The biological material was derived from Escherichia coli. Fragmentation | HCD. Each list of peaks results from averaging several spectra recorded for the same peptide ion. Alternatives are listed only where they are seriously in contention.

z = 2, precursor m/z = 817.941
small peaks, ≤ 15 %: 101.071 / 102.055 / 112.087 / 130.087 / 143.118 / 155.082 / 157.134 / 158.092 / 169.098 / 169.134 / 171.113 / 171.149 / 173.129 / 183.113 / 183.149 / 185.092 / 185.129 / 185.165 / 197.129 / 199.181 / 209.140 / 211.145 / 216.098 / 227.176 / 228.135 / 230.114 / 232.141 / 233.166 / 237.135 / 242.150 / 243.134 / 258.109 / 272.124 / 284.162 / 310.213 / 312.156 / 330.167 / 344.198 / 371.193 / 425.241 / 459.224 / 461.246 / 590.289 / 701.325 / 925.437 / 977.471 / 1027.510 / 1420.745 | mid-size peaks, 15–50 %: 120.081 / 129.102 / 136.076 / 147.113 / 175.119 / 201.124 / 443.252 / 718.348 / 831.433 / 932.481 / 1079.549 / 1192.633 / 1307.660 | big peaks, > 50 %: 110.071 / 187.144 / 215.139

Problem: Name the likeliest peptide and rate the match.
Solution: TLLDLFTIQETQGR
ID confidence: 0.99

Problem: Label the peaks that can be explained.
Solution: 101.071 Q immonium; 102.055 E immonium; 112.087 R-NH3 immonium; 120.081 F immonium; 158.092 y1-NH3; 175.119 y1; 187.144 a2; 197.129 b2-H2O; 199.181 internal LL-CO; 215.139 b2; 227.176 internal LL; 230.114 internal TQ; 232.141 y2; 242.150 internal IQ; 258.109 internal QE; 310.213 b3-H2O; 371.193 internal IQE; 425.241 b4-H2O; 443.252 b4; 461.246 y4; 590.289 y5; 701.325 y6-NH3; 718.348 y6; 831.433 y7; 932.481 y8; 1079.549 y9; 1192.633 y10; 1307.660 y11; 1420.745 y12

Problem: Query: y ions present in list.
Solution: y1, y2, y4, y5, y6, y7, y8, y9, y10, y11 and y12.

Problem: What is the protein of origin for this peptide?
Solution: Aspartate carbamoyltransferase catalytic subunit (pyrB, P0A786), residues 139 to 152.

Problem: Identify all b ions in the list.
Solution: b2 and b4.

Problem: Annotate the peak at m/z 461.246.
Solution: Peak at m/z 461.246, assigned y4: the last 4 residues (TQGR), charge 1+.